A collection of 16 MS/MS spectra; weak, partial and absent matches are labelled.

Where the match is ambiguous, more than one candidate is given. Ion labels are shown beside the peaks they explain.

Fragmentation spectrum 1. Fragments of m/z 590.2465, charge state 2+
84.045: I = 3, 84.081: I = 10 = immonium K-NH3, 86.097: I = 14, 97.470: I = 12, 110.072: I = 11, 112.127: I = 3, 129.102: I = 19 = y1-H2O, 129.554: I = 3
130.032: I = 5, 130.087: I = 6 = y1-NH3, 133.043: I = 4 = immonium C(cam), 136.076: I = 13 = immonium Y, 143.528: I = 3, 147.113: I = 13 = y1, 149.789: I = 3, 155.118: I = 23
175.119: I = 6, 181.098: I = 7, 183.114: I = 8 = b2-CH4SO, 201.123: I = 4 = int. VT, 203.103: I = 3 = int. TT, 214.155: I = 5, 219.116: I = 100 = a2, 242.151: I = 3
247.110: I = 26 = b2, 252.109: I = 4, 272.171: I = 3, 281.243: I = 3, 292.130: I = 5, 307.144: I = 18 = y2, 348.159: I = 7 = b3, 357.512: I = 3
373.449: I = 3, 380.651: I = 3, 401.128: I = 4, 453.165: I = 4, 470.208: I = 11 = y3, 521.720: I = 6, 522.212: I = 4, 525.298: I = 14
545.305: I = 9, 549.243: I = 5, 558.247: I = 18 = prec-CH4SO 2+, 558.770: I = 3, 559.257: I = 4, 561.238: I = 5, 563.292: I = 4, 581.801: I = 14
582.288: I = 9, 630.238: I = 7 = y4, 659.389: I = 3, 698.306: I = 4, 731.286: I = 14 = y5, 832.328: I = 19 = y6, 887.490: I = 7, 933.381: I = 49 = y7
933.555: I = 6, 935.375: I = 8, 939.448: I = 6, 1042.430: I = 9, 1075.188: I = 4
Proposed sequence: M(+15.99)VTTTC(+57.02)YC(+57.02)K - confident, 99%
Elemental formula: C47H78N12O17S3

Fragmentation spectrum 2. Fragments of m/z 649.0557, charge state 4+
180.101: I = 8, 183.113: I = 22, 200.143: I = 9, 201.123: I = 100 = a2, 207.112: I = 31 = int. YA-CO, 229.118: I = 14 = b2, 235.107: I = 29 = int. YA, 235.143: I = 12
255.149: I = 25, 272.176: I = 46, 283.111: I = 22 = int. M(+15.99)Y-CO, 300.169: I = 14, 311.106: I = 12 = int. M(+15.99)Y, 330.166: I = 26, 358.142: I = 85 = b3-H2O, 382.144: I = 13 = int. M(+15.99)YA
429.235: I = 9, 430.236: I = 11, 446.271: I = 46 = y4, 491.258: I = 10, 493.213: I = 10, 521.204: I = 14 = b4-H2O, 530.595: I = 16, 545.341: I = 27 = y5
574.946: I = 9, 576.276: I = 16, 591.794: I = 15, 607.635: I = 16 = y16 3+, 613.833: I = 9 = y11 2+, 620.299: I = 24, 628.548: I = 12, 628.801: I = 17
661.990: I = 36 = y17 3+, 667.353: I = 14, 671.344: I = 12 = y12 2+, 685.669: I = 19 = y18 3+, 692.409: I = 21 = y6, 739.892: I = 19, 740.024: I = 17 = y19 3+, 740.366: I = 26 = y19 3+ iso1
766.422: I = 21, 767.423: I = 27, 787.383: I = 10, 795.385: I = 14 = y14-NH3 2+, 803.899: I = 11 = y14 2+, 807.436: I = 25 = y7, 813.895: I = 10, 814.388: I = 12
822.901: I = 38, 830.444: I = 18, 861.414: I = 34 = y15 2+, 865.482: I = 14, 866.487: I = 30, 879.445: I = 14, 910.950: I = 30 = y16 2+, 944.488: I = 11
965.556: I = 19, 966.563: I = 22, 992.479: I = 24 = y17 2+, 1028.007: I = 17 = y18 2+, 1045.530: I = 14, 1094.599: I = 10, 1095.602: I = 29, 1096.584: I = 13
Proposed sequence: EVM(+15.99)YAYVDQHDFSGKDFVSALR - confident, 99%
Elemental formula: C116H169N29O37S

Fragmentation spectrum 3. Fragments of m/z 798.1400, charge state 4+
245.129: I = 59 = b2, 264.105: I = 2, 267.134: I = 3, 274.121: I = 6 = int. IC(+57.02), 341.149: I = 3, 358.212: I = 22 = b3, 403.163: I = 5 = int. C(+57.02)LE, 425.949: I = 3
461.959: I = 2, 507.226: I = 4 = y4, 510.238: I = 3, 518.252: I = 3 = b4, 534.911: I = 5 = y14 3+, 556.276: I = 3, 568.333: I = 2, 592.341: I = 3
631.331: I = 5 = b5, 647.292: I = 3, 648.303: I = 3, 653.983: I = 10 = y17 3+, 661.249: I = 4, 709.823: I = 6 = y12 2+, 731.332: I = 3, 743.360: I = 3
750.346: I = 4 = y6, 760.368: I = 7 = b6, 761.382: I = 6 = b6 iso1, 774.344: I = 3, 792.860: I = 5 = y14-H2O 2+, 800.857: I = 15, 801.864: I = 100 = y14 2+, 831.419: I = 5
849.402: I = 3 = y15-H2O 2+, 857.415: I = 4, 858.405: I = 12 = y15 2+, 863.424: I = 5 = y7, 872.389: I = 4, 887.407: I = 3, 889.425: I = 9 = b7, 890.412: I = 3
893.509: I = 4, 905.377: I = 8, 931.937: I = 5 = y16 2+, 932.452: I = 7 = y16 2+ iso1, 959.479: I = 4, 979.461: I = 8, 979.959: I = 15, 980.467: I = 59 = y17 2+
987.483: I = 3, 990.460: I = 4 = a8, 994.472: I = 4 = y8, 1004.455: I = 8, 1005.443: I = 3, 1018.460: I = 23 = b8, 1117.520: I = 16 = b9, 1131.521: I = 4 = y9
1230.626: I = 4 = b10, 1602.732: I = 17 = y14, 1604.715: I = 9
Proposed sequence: MIIC(+57.02)LEEEVLPFIPSASEHMLKDC(+57.02)EAK - confident, 99%
Elemental formula: C139H225N33O44S4

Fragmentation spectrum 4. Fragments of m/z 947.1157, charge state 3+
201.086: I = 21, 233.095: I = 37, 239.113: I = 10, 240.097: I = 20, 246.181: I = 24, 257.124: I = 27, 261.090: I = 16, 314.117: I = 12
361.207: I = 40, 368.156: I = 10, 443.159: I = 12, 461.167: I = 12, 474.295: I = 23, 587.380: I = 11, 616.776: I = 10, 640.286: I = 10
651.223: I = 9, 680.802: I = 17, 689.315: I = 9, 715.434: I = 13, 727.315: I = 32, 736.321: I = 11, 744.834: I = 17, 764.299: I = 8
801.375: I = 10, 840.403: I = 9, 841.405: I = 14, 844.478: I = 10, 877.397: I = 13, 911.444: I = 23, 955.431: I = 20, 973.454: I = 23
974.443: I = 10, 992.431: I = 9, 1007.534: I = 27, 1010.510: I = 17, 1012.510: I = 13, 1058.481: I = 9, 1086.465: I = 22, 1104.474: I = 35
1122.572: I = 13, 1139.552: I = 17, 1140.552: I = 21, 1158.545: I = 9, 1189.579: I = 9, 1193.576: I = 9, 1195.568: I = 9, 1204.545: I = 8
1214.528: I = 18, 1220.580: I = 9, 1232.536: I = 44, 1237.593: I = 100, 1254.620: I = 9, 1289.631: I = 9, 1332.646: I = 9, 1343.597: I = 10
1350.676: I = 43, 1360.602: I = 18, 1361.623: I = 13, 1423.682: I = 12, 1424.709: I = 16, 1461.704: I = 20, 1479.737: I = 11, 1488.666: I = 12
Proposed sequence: no confident match

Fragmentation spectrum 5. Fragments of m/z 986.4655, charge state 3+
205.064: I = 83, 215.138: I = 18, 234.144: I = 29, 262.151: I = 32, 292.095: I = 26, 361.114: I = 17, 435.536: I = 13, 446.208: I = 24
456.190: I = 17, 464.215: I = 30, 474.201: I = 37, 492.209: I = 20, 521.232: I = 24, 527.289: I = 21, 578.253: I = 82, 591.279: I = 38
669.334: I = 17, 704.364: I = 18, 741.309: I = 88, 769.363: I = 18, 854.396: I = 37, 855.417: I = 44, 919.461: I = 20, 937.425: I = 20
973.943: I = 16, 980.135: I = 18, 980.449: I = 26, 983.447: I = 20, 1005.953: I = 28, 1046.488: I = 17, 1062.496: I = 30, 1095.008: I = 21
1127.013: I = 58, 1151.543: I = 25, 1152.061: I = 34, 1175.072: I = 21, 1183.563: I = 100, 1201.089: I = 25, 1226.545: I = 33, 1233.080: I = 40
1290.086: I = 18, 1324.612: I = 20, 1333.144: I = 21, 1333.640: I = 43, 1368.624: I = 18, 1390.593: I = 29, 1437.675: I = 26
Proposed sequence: not identified

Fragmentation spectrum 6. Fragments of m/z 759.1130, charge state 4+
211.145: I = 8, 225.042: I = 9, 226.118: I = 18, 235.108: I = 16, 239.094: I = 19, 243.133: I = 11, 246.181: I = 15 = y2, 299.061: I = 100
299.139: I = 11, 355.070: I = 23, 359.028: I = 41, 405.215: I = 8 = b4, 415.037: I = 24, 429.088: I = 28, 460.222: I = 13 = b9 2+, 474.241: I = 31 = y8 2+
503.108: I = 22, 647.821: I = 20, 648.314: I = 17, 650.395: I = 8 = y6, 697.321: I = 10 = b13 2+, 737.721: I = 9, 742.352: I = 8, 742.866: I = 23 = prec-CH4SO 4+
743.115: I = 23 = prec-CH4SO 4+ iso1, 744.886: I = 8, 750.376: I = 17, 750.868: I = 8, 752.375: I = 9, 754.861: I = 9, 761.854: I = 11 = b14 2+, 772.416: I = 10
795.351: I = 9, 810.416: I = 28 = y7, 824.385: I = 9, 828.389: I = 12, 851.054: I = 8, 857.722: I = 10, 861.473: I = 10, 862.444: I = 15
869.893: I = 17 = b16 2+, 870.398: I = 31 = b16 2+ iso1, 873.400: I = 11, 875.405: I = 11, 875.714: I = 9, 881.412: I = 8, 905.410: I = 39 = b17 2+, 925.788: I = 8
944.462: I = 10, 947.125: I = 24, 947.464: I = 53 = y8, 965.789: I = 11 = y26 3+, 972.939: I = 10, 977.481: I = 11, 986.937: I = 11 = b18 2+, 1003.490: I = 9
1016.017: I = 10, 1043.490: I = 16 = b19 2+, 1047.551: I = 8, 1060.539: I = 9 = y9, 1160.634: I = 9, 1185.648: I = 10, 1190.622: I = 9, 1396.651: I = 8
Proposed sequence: HGPLAGRDDM(+15.99)LDVETDAYIHC(+57.02)VSAFVK with an M+1 precursor - confident, 99%
Elemental formula: C131H202N36O43S2

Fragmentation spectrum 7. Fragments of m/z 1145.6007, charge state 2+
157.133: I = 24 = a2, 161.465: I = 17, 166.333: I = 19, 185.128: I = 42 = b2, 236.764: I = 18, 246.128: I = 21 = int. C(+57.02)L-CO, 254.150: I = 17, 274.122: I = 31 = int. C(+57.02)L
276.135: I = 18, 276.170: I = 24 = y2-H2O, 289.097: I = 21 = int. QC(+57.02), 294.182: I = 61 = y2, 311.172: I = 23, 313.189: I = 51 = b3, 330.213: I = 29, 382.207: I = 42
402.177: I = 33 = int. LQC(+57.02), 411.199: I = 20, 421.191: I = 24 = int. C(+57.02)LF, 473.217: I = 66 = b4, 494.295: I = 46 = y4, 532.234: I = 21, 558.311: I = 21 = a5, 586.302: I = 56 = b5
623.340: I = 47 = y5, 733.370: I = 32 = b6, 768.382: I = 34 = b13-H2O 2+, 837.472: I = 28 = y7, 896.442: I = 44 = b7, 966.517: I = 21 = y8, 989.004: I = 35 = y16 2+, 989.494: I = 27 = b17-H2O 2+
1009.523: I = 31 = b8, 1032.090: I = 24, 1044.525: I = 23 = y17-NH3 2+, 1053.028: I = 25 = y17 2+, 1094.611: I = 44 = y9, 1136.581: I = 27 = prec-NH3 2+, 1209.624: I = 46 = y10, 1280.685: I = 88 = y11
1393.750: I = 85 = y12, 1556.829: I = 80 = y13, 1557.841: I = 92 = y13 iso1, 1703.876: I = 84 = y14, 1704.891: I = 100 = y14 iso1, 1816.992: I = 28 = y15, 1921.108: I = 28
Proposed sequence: ALQC(+57.02)LFYLADKETIESLFK with an M+1 precursor - confident, 99%
Elemental formula: C106H165N23O31S

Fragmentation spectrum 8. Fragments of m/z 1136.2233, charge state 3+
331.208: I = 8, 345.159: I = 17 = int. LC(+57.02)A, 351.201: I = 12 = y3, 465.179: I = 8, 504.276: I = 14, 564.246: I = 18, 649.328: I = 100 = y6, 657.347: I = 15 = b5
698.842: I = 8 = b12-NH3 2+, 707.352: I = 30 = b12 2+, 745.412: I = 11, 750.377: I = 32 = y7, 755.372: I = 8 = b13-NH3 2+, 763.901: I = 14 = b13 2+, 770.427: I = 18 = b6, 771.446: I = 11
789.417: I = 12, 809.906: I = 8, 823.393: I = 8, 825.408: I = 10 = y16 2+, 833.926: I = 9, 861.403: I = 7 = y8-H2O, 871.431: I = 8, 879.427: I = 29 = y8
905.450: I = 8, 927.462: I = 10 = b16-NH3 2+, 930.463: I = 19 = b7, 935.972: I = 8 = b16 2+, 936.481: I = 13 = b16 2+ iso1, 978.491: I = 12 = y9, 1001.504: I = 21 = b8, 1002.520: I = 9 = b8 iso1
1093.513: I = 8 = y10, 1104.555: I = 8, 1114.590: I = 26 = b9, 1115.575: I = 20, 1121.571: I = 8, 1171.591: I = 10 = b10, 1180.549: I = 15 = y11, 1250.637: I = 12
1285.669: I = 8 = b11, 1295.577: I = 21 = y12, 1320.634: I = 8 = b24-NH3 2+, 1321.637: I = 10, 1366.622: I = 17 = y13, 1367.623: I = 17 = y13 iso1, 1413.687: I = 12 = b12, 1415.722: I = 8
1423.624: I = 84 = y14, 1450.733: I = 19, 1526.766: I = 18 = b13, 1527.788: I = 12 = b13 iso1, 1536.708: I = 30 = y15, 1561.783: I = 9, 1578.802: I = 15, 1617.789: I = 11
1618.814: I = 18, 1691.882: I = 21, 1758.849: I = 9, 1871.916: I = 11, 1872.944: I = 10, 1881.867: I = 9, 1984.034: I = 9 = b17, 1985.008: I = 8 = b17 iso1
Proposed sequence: RLC(+57.02)QVLC(+57.02)ALGNQLC(+57.02)ALLGADSDVETPSNFGK - confident, 99%
Elemental formula: C143H236N42O48S3

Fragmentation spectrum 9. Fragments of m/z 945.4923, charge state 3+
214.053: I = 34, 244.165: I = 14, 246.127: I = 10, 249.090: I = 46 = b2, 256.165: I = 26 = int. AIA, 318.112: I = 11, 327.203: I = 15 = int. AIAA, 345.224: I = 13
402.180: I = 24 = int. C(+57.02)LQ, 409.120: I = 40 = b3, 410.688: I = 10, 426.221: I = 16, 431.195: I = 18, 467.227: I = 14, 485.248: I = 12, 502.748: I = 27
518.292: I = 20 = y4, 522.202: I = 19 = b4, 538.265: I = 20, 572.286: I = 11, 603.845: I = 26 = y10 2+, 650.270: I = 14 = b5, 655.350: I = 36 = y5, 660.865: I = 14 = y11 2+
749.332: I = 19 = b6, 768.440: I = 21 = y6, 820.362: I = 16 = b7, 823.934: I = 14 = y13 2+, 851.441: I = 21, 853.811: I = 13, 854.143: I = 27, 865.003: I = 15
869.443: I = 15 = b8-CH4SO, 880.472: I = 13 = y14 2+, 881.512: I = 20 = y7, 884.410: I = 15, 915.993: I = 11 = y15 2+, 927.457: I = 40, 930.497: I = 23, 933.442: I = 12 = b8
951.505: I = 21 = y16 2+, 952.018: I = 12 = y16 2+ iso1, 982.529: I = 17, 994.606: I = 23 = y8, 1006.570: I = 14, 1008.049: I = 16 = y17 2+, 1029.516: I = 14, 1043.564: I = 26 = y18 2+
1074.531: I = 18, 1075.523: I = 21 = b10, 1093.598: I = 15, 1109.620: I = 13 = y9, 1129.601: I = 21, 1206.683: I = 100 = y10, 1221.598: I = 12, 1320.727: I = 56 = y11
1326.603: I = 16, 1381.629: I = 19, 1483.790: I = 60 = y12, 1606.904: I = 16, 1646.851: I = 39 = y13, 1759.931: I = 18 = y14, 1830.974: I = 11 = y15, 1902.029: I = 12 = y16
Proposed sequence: TM(+15.99)C(+57.02)LQVAIAALYYNPDLLLHTLER - confident, 99%
Elemental formula: C127H204N32O37S2

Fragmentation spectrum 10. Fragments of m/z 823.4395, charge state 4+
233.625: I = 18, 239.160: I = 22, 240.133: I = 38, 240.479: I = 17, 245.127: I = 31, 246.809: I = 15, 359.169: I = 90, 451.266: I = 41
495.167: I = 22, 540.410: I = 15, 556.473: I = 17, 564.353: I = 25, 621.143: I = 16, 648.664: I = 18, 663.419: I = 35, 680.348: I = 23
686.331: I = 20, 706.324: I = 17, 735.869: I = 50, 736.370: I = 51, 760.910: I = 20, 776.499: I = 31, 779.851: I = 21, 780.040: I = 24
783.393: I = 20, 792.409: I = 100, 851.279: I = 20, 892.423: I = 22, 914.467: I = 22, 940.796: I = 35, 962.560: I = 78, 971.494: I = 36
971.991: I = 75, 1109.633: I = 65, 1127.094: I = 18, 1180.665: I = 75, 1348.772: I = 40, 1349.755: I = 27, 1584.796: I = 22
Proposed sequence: not identified

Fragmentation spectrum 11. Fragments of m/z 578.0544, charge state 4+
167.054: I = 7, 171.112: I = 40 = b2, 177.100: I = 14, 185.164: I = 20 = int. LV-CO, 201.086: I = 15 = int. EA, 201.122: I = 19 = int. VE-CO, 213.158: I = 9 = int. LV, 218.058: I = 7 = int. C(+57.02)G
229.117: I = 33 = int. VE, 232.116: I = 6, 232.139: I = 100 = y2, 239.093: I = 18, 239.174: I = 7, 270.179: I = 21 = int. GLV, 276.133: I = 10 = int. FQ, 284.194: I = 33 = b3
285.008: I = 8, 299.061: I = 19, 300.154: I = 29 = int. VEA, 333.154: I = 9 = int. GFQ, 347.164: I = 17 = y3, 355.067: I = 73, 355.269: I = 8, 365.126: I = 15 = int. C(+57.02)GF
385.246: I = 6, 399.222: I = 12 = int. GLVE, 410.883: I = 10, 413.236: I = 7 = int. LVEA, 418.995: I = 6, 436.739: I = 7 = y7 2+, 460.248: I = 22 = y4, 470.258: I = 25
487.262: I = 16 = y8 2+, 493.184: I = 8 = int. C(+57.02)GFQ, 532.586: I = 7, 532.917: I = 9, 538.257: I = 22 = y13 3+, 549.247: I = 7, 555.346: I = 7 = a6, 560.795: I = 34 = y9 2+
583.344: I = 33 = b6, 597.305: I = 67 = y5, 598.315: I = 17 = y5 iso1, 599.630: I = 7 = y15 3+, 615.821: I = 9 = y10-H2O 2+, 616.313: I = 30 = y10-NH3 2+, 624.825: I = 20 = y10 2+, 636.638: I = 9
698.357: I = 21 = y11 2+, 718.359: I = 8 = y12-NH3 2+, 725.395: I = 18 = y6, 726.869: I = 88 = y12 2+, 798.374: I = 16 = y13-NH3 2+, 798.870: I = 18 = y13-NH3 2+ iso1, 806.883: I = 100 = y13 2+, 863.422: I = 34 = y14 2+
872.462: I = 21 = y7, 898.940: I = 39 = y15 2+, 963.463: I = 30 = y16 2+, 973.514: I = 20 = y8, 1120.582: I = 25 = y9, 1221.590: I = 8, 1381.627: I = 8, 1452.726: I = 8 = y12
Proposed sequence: IGLVEALC(+57.02)GFQFTFKHLDGR with an M+1 precursor - confident, 99%
Elemental formula: C106H162N28O28S

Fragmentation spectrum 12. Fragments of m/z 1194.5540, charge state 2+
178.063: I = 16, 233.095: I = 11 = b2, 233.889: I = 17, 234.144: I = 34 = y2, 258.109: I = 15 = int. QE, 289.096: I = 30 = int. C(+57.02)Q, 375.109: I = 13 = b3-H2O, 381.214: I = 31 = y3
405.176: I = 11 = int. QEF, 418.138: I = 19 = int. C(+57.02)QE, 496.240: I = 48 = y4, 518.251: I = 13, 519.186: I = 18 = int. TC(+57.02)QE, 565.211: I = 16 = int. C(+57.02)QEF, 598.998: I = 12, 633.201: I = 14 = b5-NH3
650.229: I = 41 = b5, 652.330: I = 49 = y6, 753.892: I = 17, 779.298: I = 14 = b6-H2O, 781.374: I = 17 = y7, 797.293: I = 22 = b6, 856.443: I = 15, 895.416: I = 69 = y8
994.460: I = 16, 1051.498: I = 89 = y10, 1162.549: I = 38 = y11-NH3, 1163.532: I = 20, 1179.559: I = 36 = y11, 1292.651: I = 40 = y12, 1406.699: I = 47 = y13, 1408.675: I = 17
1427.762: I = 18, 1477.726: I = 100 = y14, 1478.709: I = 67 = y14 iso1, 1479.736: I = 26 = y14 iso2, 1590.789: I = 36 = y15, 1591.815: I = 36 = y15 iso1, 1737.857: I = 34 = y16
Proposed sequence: MTC(+57.02)QEFIANLQGVNEGVDFSK with an M+1 precursor - confident, 99%
Elemental formula: C102H159N27O35S2

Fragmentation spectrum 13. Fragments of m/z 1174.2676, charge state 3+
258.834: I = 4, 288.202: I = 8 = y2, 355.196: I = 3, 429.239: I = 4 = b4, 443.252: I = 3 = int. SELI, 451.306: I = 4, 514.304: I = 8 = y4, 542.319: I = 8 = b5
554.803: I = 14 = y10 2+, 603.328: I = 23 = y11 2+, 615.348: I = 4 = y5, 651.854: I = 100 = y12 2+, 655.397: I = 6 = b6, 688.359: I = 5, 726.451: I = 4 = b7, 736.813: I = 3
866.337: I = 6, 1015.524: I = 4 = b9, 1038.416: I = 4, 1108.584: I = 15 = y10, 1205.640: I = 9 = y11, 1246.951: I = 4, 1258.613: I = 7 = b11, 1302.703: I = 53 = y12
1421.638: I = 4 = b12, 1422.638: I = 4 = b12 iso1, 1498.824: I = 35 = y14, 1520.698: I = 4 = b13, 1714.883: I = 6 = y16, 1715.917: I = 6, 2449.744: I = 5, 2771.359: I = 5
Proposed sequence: LVSELIAC(+57.02)EQDYVATLSEPVPPPGPELTPELR with an M+1 precursor - confident, 98%
Elemental formula: C157H251N37O52S

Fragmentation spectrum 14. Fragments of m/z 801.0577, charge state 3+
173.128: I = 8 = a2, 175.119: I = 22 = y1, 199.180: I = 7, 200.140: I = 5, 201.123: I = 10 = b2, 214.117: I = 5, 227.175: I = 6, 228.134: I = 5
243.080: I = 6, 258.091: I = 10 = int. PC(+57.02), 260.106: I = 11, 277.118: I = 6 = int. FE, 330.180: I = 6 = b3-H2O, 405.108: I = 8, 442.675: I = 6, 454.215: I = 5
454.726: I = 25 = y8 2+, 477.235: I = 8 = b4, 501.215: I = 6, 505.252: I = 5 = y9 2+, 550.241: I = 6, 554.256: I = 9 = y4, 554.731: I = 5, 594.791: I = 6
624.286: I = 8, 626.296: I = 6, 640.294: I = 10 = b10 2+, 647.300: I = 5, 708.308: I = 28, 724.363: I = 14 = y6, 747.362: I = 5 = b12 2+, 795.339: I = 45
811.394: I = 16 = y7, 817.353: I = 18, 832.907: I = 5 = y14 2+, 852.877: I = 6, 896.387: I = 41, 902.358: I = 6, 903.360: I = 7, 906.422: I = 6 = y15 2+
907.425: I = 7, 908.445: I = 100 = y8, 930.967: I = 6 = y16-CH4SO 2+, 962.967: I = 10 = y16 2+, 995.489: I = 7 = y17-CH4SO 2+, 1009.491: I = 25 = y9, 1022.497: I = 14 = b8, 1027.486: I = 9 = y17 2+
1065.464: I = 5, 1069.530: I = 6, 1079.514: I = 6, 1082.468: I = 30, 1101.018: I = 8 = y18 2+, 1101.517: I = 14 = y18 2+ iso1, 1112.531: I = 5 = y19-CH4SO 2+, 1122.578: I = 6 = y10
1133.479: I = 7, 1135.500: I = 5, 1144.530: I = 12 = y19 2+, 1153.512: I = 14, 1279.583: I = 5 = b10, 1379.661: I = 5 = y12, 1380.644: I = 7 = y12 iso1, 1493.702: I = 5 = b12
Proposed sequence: ISFELM(+15.99)REPC(+57.02)ITPSGITYDR - confident, 99%
Elemental formula: C104H165N27O34S2

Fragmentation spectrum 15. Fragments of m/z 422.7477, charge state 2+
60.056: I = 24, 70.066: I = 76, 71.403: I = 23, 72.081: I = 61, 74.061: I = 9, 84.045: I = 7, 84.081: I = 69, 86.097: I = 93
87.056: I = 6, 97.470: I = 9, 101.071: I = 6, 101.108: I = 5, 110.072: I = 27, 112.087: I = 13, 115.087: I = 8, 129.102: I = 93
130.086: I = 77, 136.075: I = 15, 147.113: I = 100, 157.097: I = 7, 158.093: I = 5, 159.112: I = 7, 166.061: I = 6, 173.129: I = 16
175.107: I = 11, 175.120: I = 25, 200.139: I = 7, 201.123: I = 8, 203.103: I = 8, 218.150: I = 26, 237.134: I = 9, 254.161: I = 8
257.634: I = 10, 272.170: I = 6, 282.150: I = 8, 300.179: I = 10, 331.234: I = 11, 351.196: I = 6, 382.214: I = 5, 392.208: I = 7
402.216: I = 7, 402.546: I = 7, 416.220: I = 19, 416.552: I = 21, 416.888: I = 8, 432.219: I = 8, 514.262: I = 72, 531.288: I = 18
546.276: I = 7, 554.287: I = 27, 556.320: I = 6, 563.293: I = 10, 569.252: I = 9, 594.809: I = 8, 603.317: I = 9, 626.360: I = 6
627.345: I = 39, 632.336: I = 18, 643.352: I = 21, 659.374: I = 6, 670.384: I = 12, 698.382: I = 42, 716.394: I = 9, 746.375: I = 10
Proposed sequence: no confident match

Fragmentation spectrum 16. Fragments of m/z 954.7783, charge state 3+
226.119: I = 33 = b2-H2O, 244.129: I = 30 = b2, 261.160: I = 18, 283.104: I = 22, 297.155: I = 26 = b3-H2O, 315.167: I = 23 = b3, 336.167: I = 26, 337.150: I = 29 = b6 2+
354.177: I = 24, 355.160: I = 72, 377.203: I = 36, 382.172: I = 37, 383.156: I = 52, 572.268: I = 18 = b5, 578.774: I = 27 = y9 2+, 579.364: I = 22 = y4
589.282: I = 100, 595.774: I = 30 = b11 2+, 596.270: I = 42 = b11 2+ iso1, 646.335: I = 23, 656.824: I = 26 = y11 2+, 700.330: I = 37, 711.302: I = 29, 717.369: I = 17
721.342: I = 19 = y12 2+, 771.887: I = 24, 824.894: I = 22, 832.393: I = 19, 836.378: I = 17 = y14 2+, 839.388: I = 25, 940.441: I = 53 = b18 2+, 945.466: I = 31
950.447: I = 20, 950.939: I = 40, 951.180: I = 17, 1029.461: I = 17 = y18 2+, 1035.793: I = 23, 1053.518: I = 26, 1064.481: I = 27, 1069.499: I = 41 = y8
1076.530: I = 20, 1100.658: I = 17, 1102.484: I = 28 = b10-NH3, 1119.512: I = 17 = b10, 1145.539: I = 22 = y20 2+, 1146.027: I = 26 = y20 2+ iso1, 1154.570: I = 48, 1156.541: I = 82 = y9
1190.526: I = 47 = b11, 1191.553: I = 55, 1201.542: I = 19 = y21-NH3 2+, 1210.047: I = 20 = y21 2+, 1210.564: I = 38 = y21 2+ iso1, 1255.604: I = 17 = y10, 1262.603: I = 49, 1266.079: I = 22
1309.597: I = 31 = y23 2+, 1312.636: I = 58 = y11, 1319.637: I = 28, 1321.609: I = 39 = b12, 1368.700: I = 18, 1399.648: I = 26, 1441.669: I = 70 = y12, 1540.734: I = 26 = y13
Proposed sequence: DKAQETMDSLAMVEGVSSC(+57.02)QDLYRK with an M+1 precursor - confident, 99%
Elemental formula: C117H193N33O44S3

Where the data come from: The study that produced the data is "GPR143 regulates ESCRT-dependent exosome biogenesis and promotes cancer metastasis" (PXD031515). Sample origin: Homo sapiens. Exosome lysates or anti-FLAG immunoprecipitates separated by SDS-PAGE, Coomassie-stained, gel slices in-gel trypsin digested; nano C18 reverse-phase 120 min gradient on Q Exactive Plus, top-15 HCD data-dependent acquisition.